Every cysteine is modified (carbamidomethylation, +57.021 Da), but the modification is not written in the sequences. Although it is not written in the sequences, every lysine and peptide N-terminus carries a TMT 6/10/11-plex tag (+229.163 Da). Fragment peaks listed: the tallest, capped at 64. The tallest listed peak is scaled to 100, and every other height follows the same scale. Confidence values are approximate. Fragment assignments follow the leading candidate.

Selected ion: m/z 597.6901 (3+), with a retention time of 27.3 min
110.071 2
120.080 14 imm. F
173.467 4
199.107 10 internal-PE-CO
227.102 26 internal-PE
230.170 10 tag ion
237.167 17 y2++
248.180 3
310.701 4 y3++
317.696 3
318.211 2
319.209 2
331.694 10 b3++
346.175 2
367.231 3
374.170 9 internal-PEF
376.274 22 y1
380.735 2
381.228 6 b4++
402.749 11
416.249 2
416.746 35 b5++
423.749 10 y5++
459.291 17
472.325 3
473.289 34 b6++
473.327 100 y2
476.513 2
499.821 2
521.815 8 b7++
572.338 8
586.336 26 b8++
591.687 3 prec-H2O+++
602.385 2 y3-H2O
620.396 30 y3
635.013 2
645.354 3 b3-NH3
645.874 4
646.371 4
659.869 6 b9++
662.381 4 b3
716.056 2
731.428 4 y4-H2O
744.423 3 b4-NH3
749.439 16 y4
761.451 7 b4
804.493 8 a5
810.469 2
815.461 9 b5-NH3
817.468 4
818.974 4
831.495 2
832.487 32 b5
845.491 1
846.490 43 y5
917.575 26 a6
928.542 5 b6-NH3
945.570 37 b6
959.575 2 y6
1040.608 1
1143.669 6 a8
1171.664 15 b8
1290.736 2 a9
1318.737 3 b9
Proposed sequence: RFEVALPEFPK
P(correct): 0.99
Could also be: none found
Modified residues: only the fixed ones; Monoisotopic mass: 1790.0496 Da; Bonds covered: 8 of 10; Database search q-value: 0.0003; Species: Chaetomium thermophilum; Observed mass: 1790.048 Da; Residues the ladder does not order: R1-E3

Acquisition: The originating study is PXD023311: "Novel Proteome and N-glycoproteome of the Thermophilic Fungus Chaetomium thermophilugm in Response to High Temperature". Sample source (organism): Thermochaetoides thermophila. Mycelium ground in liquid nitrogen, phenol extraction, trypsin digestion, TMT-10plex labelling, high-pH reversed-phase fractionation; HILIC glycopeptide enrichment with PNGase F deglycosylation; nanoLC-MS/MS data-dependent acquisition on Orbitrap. Experimental condition: strain: CGMCC 3.17990; material: mycelium; medium: CCM medium; time: 3 days growth; temperature: 30, 50 and 55 °C mixed in one TMT set; fraction: 17. For digestion, trypsin was used. Precursors were fragmented using HCD; instrument: Q Exactive Plus.